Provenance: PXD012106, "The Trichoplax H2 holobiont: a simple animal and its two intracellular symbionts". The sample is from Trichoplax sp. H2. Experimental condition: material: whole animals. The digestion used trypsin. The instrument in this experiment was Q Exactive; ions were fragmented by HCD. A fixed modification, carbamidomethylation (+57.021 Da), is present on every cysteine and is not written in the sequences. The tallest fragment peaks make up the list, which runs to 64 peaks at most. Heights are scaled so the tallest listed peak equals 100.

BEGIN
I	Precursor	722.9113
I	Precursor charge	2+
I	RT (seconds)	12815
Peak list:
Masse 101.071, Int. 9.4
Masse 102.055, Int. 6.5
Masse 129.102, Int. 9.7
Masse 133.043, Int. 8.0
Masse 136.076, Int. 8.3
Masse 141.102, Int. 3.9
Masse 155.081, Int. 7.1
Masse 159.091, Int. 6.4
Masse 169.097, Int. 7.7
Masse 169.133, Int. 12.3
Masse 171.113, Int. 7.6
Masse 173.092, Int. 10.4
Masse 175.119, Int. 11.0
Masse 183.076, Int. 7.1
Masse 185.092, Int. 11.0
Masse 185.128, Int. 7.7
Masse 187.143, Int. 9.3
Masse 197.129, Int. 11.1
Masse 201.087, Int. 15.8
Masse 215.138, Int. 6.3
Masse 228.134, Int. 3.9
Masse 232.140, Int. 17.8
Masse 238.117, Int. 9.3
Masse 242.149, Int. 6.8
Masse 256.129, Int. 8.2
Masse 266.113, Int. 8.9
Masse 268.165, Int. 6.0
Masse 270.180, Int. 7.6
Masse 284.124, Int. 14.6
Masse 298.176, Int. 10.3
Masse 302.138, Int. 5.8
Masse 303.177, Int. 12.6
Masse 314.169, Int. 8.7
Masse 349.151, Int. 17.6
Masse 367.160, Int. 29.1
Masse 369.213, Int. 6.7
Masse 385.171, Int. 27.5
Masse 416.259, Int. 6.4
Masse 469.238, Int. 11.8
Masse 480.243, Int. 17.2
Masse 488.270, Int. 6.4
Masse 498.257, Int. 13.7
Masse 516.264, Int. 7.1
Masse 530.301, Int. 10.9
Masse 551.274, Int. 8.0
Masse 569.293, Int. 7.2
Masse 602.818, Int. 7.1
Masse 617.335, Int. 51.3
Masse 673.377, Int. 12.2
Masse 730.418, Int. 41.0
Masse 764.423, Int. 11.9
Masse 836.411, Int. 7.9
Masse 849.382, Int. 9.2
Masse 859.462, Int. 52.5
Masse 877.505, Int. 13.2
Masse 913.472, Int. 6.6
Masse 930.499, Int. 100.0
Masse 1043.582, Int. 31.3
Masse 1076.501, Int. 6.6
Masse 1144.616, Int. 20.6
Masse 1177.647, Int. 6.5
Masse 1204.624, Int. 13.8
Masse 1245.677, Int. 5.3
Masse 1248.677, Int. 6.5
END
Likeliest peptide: VPASNVIGGIGLGYK (prob. 90%)
PTMs: none | Monoisotopic mass: 1443.8086 Da | Share of listed intensity explained: 14% | Bond coverage: 6 of 14 | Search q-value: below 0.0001 | Neutral mass: 1443.808 Da | Stretches of unproven order: S4-N5, G8-K15
Ion assignments:
764.423	y8+
877.505	y9+
1177.647	y12+
1248.677	y13+
673.377	y14++
197.129	b2+
268.165	b3+
469.238	b5+
129.102	y1-H2O+
551.274	b6-NH3+
169.133	a2+
136.076	imm(Y)
Looks chimeric with: EATTLAEISNLAGR, 2+, precursor 723.38. Ions: y1+ 175.119, b2+ 201.087, y2+ 232.140, y3+ 303.177, y4+ 416.259, b5+ 516.264, y5+ 530.301, y6+ 617.335, y7+ 730.418, y8+ 859.462, y9+ 930.499, y10+ 1043.582, y12+ 1245.677